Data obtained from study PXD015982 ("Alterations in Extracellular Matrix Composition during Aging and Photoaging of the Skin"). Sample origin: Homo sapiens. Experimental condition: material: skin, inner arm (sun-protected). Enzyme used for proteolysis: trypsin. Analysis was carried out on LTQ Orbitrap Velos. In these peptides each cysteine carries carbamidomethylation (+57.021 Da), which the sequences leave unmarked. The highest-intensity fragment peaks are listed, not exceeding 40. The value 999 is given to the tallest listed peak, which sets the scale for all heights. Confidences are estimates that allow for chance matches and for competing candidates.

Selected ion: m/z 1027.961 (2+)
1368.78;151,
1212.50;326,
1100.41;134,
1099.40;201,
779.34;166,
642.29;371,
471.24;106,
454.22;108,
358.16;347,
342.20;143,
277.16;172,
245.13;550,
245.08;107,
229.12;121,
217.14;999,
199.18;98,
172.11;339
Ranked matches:
- MILDELQICCHSTCFK - 90%
PTMs: only the fixed ones
Monoisotopic mass: 2053.9094 Da
Matched intensity: 84%
Cleavages seen: 6 of 15
Protein: Sciellin (SCEL, O95171)
Position in protein: 634-649
Protein's organism: Homo sapiens
Precursor neutral mass: 2053.907 Da
Fragment matches: 217.14 [a(2)] | 245.13 [b(2)] | 642.29 [y(5)] | 358.16 [internal LDE] | 1212.50 [y(9)] | 1099.40 [y(8)] | 277.16 [y(2)-17] | 779.34 [y(6)] | 342.20 [internal ILD] | 229.12 [internal LD] | 454.22 [y(3)] | 245.08 [internal DE] | 471.24 [internal ILDE]